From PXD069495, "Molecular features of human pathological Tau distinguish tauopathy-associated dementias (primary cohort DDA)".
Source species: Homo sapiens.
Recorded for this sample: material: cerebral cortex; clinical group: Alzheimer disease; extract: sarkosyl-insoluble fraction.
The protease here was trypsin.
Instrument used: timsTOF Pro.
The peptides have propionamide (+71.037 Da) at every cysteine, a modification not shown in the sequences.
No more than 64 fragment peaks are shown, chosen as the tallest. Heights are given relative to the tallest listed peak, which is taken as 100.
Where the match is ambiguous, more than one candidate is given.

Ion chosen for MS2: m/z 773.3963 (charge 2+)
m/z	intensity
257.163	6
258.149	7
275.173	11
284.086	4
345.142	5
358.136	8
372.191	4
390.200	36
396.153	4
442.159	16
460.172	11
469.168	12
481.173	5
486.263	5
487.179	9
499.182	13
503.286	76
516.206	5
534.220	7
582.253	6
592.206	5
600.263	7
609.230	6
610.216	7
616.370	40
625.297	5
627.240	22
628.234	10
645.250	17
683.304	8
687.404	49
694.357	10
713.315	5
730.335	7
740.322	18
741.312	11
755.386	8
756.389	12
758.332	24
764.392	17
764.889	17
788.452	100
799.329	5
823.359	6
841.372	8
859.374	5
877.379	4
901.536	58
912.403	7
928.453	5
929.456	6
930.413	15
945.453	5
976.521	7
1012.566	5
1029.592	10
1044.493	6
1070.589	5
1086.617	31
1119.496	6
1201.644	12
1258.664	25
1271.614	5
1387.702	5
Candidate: GTEGDGQITAILDQK
How sure: near certain, 99%
Modifications: none
Matched intensity: 80%
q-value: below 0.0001
Source protein: Protein RUFY3 (RUFY3, Q7L099)
Protein's organism: Homo sapiens
Observed mass: 1544.778 Da
Residues whose order the peaks leave open: G1-T2, Q14-K15
Peak annotations: 257.163 is y2-H2O; 258.149 is y2-NH3; 275.173 is y2; 345.142 is b4; 358.136 is int. GDGQ; 372.191 is y3-H2O; 390.200 is y3; 442.159 is b5-H2O; 460.172 is b5; 486.263 is y4-NH3; 499.182 is b6-H2O; 503.286 is y4; 616.370 is y5; 627.240 is b7-H2O; 645.250 is b7; 687.404 is y6; 694.357 is y13 2+; 730.335 is a8; 740.322 is b8-H2O; 741.312 is b8-NH3; 758.332 is b8; 764.392 is parent-H2O 2+; 764.889 is parent-NH3 2+; 788.452 is y7; 841.372 is b9-H2O; 859.374 is b9; 901.536 is y8; 912.403 is b10-H2O; 930.413 is b10; 1012.566 is y9-NH3; 1029.592 is y9; 1086.617 is y10; 1201.644 is y11; 1258.664 is y12; 1271.614 is b13; 1387.702 is y13